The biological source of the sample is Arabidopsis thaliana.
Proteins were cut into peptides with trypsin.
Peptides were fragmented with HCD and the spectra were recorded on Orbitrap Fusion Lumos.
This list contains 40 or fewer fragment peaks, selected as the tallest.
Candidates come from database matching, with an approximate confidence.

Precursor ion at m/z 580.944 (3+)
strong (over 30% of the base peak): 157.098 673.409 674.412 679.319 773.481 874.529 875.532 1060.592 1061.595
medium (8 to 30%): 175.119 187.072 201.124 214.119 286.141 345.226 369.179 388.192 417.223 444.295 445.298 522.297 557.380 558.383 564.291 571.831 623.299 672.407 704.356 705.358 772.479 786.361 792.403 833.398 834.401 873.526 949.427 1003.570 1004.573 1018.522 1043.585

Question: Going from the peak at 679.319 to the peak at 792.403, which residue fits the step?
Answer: A gap of 113.084 fits leucine or isoleucine (L/I), residue mass 113.084.

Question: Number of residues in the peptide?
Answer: The peptide has 13 residues.

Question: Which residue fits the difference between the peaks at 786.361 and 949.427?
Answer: Measured gap 163.066 versus residue mass 163.063: a match to tyrosine (Y).

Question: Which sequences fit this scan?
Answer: {"VWEHAYYLDFQNR": "99%"}

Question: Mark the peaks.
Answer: y1 = 175.119; y3 = 417.223; y4 = 564.291; y5 = 679.319; y6 = 792.403; b5 = 623.299; b6 = 786.361; b7 = 949.427; y6-NH3 2+ = 388.192

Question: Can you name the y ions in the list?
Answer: y1, y3, y4, y5 and y6.

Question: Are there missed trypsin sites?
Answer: Zero missed sites.

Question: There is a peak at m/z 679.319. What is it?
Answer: That peak, m/z 679.319, is y5: the last 5 residues (DFQNR), charge 1+.

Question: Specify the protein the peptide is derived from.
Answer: Superoxide dismutase [Fe] 1, chloroplastic (FSD1, P21276), residues 170 to 182.